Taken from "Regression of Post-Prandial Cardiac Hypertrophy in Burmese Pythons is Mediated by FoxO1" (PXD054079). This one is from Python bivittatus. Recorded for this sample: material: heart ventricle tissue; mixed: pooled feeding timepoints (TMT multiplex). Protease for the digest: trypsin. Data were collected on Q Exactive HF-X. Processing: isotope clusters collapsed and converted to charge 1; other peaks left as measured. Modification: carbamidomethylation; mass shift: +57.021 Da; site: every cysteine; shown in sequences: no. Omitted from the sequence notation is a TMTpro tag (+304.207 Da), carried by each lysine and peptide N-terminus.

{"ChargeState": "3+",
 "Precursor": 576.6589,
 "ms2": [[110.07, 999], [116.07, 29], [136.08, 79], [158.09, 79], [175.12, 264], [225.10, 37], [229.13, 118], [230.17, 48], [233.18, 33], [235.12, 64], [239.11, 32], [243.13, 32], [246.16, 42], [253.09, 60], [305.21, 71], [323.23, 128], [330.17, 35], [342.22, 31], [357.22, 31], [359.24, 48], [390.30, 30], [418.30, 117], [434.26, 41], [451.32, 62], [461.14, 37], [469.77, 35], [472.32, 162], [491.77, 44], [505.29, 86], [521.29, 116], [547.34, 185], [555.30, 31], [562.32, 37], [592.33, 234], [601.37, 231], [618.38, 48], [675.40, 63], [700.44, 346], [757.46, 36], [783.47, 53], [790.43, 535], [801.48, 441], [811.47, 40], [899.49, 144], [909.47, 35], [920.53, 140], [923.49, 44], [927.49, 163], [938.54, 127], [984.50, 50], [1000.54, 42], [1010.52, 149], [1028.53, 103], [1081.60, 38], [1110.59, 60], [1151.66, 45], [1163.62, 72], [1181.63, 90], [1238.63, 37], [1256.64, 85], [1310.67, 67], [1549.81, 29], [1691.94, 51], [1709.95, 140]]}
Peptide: LEAGDHTVELLAR
Estimated probability: 99%
Mods: only the fixed ones
Calculated mass: 1726.9538 Da
Share of listed intensity explained: 78%
Cleavages seen: 12 of 12
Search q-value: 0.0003
Measured neutral mass: 1726.955 Da
Labelled peaks:
| m/z | ion |
|---|---|
| 110.07 | imm. H |
| 158.09 | y1-NH3+ |
| 175.12 | y1+ |
| 225.10 | int DH-CO |
| 229.13 | y2-NH3+ |
| 239.11 | int HT |
| 243.13 | int EL |
| 246.16 | y2+ |
| 253.09 | int DH |
| 305.21 | tag ion |
| 330.17 | int TVE |
| 342.22 | y3-NH3+ |
| 359.24 | y3+ |
| 390.30 | a1+ |
| 418.30 | b1+ |
| 469.77 | y8++ |
| 472.32 | y4+ |
| 547.34 | b2+ |
| 555.30 | b8-H2O++ |
| 601.37 | y5+ |
| 618.38 | b3+ |
| 675.40 | b4+ |
| 700.44 | y6+ |
| 783.47 | y7-H2O+ |
| 790.43 | b5+ |
| 801.48 | y7+ |
| 899.49 | a6+ |
| 909.47 | b6-H2O+ |
| 920.53 | y8-H2O+ |
| 927.49 | b6+ |
| 938.54 | y8+ |
| 1000.54 | a7+ |
| 1010.52 | b7-H2O+ |
| 1028.53 | b7+ |
| 1110.59 | y10+ |
| 1163.62 | y11-H2O+ |
| 1181.63 | y11+ |
| 1238.63 | b9-H2O+ |
| 1256.64 | b9+ |
| 1310.67 | y12+ |